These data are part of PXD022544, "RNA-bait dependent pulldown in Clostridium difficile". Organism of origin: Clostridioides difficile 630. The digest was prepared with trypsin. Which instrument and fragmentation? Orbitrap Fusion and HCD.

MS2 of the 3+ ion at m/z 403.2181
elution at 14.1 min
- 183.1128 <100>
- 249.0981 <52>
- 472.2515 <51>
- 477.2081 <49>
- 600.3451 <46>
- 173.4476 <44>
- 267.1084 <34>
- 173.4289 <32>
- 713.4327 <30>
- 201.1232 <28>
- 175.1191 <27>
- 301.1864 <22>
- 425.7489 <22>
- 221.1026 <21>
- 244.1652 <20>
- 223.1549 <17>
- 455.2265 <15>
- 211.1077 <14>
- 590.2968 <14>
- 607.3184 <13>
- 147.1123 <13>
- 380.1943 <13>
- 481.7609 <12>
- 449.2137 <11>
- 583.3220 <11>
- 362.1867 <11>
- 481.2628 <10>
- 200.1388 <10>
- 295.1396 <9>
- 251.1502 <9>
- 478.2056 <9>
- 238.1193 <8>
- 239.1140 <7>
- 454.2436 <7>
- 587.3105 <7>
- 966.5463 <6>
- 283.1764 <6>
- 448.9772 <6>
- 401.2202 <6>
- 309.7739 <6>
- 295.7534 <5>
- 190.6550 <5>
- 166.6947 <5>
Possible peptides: {"EVEHIKGNGPK": "high"}
Formula: C52H86N16O17
Error: -2.7 ppm
Share of listed intensity explained: 59%
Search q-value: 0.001
Organism: Clostridioides difficile
Neutral mass: 1206.632 Da
Assignments: 147.1123 -> y1, 201.1232 -> a2, 211.1077 -> b2-H2O, 223.1549 -> HI-CO internal, 239.1140 -> EH-CO internal, 244.1652 -> y2, 249.0981 -> EH-H2O internal, 251.1502 -> HI internal, 267.1084 -> EH internal, 283.1764 -> y3-H2O, 301.1864 -> y3, 380.1943 -> EHI internal, 425.7489 -> y8(2+), 455.2265 -> y5-NH3, 472.2515 -> y5, 477.2081 -> b4-H2O, 481.2628 -> y9-H2O(2+), 481.7609 -> y9-NH3(2+), 583.3220 -> y6-NH3, 590.2968 -> b5-H2O, 600.3451 -> y6, 713.4327 -> y7